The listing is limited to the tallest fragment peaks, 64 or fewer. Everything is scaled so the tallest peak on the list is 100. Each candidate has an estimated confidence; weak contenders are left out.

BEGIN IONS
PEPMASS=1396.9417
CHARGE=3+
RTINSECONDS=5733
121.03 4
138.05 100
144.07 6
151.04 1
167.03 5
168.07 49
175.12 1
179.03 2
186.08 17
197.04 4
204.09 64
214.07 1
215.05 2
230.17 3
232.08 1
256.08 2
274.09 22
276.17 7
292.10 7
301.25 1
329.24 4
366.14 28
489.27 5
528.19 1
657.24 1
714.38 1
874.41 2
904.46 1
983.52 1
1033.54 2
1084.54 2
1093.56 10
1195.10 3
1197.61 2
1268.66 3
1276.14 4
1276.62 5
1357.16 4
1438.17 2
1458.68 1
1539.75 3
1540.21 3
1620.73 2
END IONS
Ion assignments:
oxonium HexNAc fragment 138.05
oxonium HexNAc fragment 144.07
oxonium HexNAc-2H2O 168.07
y1 175.12
oxonium HexNAc-H2O 186.08
oxonium HexNAc 204.09
cleaved tag 230.17
oxonium NeuAc-H2O 274.09
y2 276.17
oxonium NeuAc 292.10
a1 301.25
b1 329.24
oxonium HexHexNAc 366.14
b2 489.27
oxonium Hex2HexNAc 528.19
oxonium HexHexNAcNeuAc 657.24
b4 714.38
b5 874.41
b7 1084.54
Y1++ 1093.56
Y2++ 1195.10
b8 1197.61
b9 1268.66
Y3++ 1276.14
Y4++ 1357.16
Y5++ 1438.17
Best hit: [TMT6plex]-VC[Carbamidomethyl]PQC[Carbamidomethyl]PLLAPLN[Glycan:HexNAc4Hex5NeuAc2]DTR with an M+1 precursor (0.90)
Modified residues: a TMT 6/10/11-plex tag on the N-terminus, carbamidomethylation on C2, carbamidomethylation on C5 and an N-glycan of composition HexNAc4Hex5NeuAc2 on N12
Intensity explained: 89%
Backbone bonds with an ion: 9 of 14
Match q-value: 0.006
Protein's organism: Canis lupus
Measured neutral mass: 4187.803 Da (M+1 peak)
Residues the ladder does not order: P3-Q4, P6-L7, P10-D13

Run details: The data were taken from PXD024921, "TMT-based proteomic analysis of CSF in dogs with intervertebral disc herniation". The origin of the sample is Canis lupus familiaris. Conditions of this sample: material: cerebrospinal fluid; multiplexed groups: intervertebral disc herniation and healthy control, with pooled internal standard. The digestion used trypsin. Spectrometer: Q Exactive Plus.